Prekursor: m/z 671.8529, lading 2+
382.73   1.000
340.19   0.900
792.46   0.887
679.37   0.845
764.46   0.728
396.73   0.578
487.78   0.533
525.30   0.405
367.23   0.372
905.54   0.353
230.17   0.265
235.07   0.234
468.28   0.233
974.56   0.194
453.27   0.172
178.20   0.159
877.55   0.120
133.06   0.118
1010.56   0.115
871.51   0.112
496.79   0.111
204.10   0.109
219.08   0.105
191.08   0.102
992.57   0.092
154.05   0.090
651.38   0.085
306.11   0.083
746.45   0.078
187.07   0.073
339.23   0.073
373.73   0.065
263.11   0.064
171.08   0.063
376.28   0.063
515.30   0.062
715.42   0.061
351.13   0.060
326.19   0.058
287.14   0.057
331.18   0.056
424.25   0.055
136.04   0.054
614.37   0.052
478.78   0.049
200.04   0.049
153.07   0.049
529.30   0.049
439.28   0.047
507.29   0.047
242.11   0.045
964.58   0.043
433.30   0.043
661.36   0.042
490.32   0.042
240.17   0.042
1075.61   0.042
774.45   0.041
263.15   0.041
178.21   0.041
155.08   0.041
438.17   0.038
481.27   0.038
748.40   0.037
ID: [+229.1629]-HTGPGILSM[+15.9949]AN
ID confidence: medium
Competing matches: [+229.1629]-HTGPGLLSM[+15.9949]AN (very low)
Leucine and isoleucine cannot be told apart here.
Precursor neutral mass: 1341.691 Da
Peak assignments (top candidate): 340.19 -> b5++, 792.46 -> b6, 679.37 -> b5, 764.46 -> a6, 396.73 -> b6++, 487.78 -> b8-H2O++, 525.30 -> b3, 367.23 -> b1, 905.54 -> b7, 230.17 -> tag ion, 235.07 -> int(SM[+15.9949]), 468.28 -> b2, 974.56 -> b8-H2O, 453.27 -> b7++, 877.55 -> a7, 133.06 -> y1, 496.79 -> b8++, 204.10 -> y2, 219.08 -> int(M[+15.9949]A), 191.08 -> int(M[+15.9949]A-CO), 992.57 -> b8, 651.38 -> a5, 306.11 -> int(SM[+15.9949]A), 187.07 -> y2-NH3, 339.23 -> a1, 351.13 -> y3, 287.14 -> y3-CH4SO, 331.18 -> b5-H2O++, 507.29 -> b3-H2O, 964.58 -> a8, 661.36 -> b5-H2O, 1075.61 -> b9-CH4SO, 774.45 -> b6-H2O, 155.08 -> int(GP), 438.17 -> y4

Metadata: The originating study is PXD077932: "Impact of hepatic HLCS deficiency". Source species: Mus musculus. Experimental condition: run type: fraction series; material: liver; genotype: Hlcs floxed; time: 24 h fasted; tmt mix: eGFP-injected control and iCre-injected Hlcs liver knockout; fraction: 15. Proteins were cut into peptides with trypsin. These are HCD spectra acquired on Orbitrap Fusion Lumos.